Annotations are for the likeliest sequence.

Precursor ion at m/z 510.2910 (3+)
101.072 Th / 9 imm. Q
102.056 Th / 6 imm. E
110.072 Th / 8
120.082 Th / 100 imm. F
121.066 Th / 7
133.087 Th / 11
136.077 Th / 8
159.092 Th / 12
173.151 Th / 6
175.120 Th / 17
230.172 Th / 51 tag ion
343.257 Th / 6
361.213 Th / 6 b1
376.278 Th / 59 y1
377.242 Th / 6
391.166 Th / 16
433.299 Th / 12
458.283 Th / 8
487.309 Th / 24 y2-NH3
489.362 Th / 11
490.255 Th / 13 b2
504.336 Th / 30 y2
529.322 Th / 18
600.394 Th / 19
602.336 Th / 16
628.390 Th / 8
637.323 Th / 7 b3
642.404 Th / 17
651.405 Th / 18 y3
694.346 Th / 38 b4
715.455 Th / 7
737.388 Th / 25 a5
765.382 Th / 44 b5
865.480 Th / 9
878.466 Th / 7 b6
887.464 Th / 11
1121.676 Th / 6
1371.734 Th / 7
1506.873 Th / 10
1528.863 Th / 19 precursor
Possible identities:
* (+229.16)-MEFGALFQK(+229.16): 99%
Modified residues: a TMT 6/10/11-plex tag on the N-terminus and a TMT 6/10/11-plex tag on K9 | Calculated monoisotopic mass: 1527.8525 Da | Precursor error: -0.9 ppm | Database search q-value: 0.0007 | Precursor neutral mass: 1527.851 Da

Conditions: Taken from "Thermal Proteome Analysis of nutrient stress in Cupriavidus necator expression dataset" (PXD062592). The biological material was derived from Cupriavidus necator H16. The sample: strain: H16; material: cells. Proteolytic enzyme: trypsin. Instrument: Q Exactive. The peak lists were processed by MaxQuant, which moves fragments of known charge to their 1+ m/z.